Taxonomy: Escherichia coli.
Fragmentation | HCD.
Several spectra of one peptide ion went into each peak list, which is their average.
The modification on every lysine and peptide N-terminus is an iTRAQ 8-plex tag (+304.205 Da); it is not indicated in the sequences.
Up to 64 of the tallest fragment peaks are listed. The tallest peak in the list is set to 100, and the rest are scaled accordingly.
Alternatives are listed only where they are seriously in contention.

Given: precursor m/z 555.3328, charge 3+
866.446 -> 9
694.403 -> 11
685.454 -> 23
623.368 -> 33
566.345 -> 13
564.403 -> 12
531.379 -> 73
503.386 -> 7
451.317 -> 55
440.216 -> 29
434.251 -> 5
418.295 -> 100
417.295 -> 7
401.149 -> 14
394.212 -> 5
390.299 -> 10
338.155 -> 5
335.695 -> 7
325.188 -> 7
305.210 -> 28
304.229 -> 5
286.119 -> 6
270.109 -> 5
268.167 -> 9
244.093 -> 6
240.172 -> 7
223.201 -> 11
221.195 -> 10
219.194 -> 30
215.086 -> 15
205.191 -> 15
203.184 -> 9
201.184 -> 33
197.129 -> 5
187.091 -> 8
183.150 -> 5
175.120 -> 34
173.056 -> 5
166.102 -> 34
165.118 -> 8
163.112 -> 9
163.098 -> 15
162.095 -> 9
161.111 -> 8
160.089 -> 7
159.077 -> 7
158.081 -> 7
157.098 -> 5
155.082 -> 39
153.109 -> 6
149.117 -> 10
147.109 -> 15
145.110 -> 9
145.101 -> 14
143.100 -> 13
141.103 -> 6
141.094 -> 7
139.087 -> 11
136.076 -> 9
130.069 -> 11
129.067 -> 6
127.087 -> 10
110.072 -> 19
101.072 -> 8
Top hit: IIPGLGDAGDK (secure)
Mods: only the fixed ones
Elemental formula: C60[13C]14H126N18[15N]2O22
Monoisotopic mass: 1662.9766 Da
Bond coverage: 8 of 10
Species: Escherichia coli
Ion assignments:
mz,ion
244.09,internal GDA
268.17,internal IPG
305.21,tag ion
325.19,internal PGLG
390.30,a1
418.30,b1
440.22,internal PGLGD
451.32,y1
503.39,a2
531.38,b2
566.35,y2
623.37,y3
685.45,b4
694.40,y4
866.45,y6